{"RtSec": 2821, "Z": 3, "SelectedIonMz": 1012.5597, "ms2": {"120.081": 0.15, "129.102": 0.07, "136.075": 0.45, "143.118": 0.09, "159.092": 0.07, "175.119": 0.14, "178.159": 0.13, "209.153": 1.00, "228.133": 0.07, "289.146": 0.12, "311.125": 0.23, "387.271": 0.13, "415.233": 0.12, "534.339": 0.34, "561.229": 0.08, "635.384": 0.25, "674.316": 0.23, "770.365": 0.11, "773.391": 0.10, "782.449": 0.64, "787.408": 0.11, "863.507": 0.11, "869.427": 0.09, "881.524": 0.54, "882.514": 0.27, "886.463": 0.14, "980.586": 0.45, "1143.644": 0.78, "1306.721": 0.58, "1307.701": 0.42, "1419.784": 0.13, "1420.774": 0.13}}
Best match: ADNM[Oxidation]LLLVGLGIGYAVLYYVVFTFVIR
Confidence in the match: 99%
Also possible: none
PTMs: oxidation on M4
Formula: C147H227N31O36S
Calculated monoisotopic mass: 3034.6606 Da
Mass error: -1.1 ppm
Intensity explained: 67%
Bond coverage: 14 of 26
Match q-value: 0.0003
Protein match: PTS system glucose-specific EIICB component (VC_2013, Q9KQI5)
Protein's organism: Vibrio cholerae
Order not fixed by the main ion series: A1-L5, G9-V16, V25-I26
Peaks accounted for: 120.081 -> F immonium; 136.075 -> Y immonium; 175.119 -> y1; 228.133 -> internal GLG; 387.271 -> y3; 534.339 -> y4; 561.229 -> b5; 635.384 -> y5; 674.316 -> b6; 770.365 -> b7-NH3; 782.449 -> y6; 787.408 -> b7; 863.507 -> y7-H2O; 869.427 -> b8-NH3; 881.524 -> y7; 886.463 -> b8; 980.586 -> y8; 1143.644 -> y9; 1306.721 -> y10; 1419.784 -> y11

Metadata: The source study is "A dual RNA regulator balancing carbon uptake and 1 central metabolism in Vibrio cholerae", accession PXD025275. The sample was obtained from Vibrio cholerae O1 biovar El Tor str. N16961. Sample conditions: material: cell lysate immunoprecipitate; genotype: wild type with empty vector control; treatment: anti-FLAG pull-down; medium: LB; time: mid-log phase. The protease here was trypsin. Fragmentation: HCD; instrument: Q Exactive Plus.